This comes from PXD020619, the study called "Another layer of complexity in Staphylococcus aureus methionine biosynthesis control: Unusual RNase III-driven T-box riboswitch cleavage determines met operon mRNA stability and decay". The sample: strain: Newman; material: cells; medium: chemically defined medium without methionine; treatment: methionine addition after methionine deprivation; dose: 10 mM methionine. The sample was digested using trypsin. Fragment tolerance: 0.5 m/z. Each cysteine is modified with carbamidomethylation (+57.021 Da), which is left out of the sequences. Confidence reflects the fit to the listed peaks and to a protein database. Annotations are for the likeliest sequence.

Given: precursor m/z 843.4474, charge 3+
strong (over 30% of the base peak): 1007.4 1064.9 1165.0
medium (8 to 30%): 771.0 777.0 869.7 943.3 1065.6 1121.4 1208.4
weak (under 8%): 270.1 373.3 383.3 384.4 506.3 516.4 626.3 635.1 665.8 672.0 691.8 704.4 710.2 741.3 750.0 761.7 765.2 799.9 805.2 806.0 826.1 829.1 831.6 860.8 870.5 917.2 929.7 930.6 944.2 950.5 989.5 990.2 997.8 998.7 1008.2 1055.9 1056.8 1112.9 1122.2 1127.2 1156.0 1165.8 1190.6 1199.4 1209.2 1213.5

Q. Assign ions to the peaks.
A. 635.1 (y10++), 691.8 (y11++), 710.2 (y17+++), 741.3 (y12++), 771.0 (y19-H2O+++), 777.0 (y19+++), 805.2 (y13++), 806.0 (y20+++), 869.7 (y14++), 943.3 (y15++), 1007.4 (y16++), 1064.9 (y17++), 1121.4 (y18++), 1165.0 (y19++), 1208.4 (y20++)

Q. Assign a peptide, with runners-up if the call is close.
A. LSSIDQFEQVIEENKYVFVLK - very strong

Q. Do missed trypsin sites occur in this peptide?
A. Total missed: 1 (after K15).

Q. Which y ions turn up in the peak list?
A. y10, y11, y12, y13, y14, y15, y16, y17, y18, y19 and y20.

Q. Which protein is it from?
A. Uncharacterized protein (NWMN_0710, A0A0H3K7K9), residues 5 to 25.

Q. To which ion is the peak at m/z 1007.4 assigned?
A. Ion y16++ is the peak at m/z 1007.4: the last 16 residues (QFEQVIEENKYVFVLK), charge 2+.